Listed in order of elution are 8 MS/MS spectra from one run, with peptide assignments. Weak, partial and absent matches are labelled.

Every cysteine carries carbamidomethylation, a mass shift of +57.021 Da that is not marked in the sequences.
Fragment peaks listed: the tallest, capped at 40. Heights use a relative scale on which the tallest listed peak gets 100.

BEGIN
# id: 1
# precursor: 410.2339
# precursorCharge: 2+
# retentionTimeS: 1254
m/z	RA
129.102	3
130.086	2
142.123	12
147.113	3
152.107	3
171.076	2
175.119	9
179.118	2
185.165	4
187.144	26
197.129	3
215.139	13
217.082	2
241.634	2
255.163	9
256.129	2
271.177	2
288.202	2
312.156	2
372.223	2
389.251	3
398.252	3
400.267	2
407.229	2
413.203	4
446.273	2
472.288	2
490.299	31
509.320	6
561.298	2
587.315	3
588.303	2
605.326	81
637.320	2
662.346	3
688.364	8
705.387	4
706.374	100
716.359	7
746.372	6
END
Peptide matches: {"ITDTTLR": 0.99}
Modifications: none | Calculated mass: 818.4498 Da | Precursor mass error: +4.2 ppm | Protein: Oxaloacetate decarboxylase, alpha subunit (oadA, A0A916P3C2) | Protein's organism: Dehalococcoides mccartyi | Order not fixed by the main ion series: none
Peaks accounted for: 706.374: y6 | 605.326: y5 | 490.299: y4 | 187.144: a2 | 215.139: b2 | 175.119: y1 | 688.364: y6-H2O | 413.203: b4-H2O | 587.315: y5-H2O | 389.251: y3 | 197.129: b2-H2O | 271.177: y2-NH3 | 217.082: int. TD | 288.202: y2 | 588.303: y5-NH3 | 372.223: y3-NH3 | 472.288: y4-H2O | 312.156: b3-H2O

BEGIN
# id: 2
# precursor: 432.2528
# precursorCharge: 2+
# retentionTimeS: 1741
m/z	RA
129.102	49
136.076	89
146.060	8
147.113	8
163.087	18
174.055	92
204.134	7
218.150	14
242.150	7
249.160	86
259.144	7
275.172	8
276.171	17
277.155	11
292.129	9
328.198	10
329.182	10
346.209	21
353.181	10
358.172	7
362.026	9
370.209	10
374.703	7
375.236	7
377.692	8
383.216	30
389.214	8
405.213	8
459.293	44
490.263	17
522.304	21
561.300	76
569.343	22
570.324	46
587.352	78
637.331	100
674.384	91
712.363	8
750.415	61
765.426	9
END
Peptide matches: {"LYQIQAK": 0.95}
Modifications: none | Calculated mass: 862.4913 Da | Precursor mass error: -0.2 ppm | Protein: Proline--tRNA ligase (proS, Q3ZZD0) | Protein's organism: Dehalococcoides mccartyi | Order not fixed by the main ion series: none
Peaks accounted for: 136.076: imm(Y) | 249.160: a2 | 587.352: y5 | 750.415: y6 | 129.102: y1-H2O | 570.324: y5-NH3 | 459.293: y4 | 346.209: y3 | 218.150: y2 | 277.155: b2 | 329.182: y3-NH3 | 328.198: y3-H2O | 370.209: int. QIQ | 292.129: int. YQ | 147.113: y1 | 405.213: b3 | 242.150: int. QI | 259.144: b2-H2O
Probable second peptide in the scan: VKDFISR (2+), giving 375.236: y3 | 490.263: b4 | 522.304: y4 | 637.331: y5 | 765.426: y6

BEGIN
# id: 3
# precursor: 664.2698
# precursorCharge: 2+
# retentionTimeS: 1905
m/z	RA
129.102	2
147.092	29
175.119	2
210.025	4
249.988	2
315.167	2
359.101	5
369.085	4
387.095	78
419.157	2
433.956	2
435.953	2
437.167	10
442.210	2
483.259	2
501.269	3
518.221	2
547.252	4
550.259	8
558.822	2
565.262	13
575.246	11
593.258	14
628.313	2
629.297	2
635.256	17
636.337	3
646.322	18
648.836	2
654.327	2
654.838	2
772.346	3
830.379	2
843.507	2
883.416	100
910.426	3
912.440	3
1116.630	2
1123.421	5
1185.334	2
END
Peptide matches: not identified

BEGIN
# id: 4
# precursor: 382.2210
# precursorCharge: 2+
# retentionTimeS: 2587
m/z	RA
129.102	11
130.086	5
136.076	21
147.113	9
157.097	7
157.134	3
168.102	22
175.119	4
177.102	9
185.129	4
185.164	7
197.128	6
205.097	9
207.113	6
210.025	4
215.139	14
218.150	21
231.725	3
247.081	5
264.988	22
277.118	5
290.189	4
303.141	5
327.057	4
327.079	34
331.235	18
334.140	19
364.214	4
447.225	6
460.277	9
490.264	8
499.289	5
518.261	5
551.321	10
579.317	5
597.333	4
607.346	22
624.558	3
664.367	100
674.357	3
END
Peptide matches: {"VGFELAK": 0.98}
Modifications: none | Calculated mass: 762.4276 Da | Precursor mass error: -0.2 ppm | Protein: 3-isopropylmalate dehydrogenase (leuB, Q3ZXI7) | Protein's organism: Dehalococcoides mccartyi | Order not fixed by the main ion series: none
Peaks accounted for: 664.367: y6 | 607.346: y5 | 218.150: y2 | 334.140: int. GFE | 331.235: y3 | 129.102: a2 | 205.097: int. GF | 460.277: y4 | 147.113: y1 | 177.102: int. GF-CO | 157.097: b2 | 447.225: int. GFEL | 277.118: int. FE | 130.086: y1-NH3 | 185.129: int. LA | 157.134: int. LA-CO

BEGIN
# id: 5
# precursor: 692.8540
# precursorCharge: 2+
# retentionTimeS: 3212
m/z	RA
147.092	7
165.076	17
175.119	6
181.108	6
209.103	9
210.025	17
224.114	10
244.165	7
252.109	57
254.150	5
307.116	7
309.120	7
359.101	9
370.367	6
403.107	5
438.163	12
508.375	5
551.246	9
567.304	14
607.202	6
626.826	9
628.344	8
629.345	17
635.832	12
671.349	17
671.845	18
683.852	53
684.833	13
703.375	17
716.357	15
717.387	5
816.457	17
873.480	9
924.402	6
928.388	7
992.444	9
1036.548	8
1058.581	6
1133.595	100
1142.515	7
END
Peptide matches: unidentified

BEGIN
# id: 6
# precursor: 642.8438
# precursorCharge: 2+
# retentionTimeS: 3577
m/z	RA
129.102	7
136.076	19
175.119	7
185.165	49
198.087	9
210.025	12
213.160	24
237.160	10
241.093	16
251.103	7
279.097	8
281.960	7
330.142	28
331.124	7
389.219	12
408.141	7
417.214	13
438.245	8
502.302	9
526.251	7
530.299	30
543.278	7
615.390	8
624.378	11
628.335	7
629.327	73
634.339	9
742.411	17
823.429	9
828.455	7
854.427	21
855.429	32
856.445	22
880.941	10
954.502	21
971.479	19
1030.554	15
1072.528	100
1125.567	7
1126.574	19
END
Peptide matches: {"IVTDNLPDLER": 0.99}
Modifications: none | Calculated mass: 1283.6721 Da | Precursor mass error: +0.7 ppm | Protein: Indole-3-glycerol phosphate synthase (trpC, Q3ZZ14) | Protein's organism: Dehalococcoides mccartyi | Order not fixed by the main ion series: I1-V2, P7-E10
Peaks accounted for: 1072.528: y9 | 629.327: y5 | 185.165: a2 | 213.160: b2 | 856.445: y7 | 971.479: y8 | 742.411: y6 | 331.124: int. TDN | 175.119: y1 | 526.251: b5-NH3 | 543.278: b5

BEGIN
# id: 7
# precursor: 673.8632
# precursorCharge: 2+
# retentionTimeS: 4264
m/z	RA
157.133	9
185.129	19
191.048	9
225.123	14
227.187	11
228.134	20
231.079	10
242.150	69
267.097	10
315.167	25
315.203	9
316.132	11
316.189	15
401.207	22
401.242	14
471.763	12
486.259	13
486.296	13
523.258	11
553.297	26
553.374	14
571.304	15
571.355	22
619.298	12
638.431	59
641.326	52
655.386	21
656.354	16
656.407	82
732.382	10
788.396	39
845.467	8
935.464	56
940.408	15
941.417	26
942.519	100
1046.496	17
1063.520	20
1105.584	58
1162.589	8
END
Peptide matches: {"LAVQFFPDNPAK": 0.90}
Modifications: none | Calculated mass: 1345.7030 Da | Precursor mass error: +6.5 ppm | Protein: Alpha/beta hydrolase (cbdbA1182, A0A916NZ87) | Protein's organism: Dehalococcoides mccartyi | Order not fixed by the main ion series: L1-A2, P7-N9, P10-K12
Peaks accounted for: 935.464: y8 | 641.326: y6 | 788.396: y7 | 1063.520: y9 | 185.129: b2 | 1046.496: y9-NH3 | 523.258: y9-H2O^2 | 157.133: a2 | 315.203: y3 | 1162.589: y10
Probable second peptide in the scan: LQYPIICNIGR (2+), giving 242.150: b2 | 619.298: y5 | 732.382: y6 | 845.467: y7 | 942.519: y8 | 1105.584: y9

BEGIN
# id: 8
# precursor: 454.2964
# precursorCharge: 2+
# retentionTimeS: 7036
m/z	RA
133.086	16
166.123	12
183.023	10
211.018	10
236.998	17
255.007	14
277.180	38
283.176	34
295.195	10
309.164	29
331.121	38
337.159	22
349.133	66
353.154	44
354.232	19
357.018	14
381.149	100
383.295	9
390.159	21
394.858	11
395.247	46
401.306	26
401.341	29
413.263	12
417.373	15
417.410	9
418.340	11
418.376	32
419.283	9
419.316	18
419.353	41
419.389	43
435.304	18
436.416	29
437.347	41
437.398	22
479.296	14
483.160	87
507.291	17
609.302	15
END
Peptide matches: unassigned

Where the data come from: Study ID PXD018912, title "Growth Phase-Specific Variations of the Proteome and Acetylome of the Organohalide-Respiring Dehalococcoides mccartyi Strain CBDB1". The analysed material came from Dehalococcoides mccartyi CBDB1. The study examines how the proteome and the lysine acetylome of the organohalide-respiring bacterium Dehalococcoides mccartyi strain CBDB1 change across growth phases when it grows on 1,2,3-trichlorobenzene. Triplicate cultures were harvested in exponential and stationary phase. A second experiment also covered the inoculum and a control culture without electron acceptor, alongside transcript quantification of reductive dehalogenase genes. The sample: strain: CBDB1; material: cells; medium: carbonate-buffered synthetic medium with acetate, hydrogen and 1,2,3-trichlorobenzene. Peptides were produced with trypsin as the protease.